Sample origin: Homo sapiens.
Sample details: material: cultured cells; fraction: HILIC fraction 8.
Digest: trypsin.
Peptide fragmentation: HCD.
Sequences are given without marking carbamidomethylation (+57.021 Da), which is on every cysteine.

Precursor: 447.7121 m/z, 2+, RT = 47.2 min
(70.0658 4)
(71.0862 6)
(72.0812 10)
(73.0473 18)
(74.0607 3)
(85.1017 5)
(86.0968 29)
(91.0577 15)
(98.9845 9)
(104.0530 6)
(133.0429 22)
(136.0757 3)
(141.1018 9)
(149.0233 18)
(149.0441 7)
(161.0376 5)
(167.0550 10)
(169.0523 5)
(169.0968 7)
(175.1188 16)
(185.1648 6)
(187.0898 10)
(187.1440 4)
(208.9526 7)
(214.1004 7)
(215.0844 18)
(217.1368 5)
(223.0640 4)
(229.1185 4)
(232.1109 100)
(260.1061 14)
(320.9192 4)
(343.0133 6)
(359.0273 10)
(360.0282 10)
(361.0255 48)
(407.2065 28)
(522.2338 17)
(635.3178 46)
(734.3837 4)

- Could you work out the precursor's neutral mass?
  The neutral mass is 893.410 Da, from (m/z − 1.00728) × 2.

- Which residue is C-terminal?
  R (arginine).

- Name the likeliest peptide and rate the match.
  CVLDTMR
Probability correct: 0.99

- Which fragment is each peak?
  72.0812 [imm. V] | 74.0607 [imm. T] | 86.0968 [imm. L/I] | 104.0530 [imm. M] | 133.0429 [a1] | 175.1188 [y1] | 229.1185 [internal LD] | 232.1109 [a2] | 260.1061 [b2] | 407.2065 [y3] | 522.2338 [y4] | 635.3178 [y5] | 734.3837 [y6]

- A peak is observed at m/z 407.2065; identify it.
  Peak at m/z 407.2065, assigned y3: the last 3 residues (TMR), charge 1+.

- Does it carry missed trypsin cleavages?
  No site was missed.

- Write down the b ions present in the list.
  b2.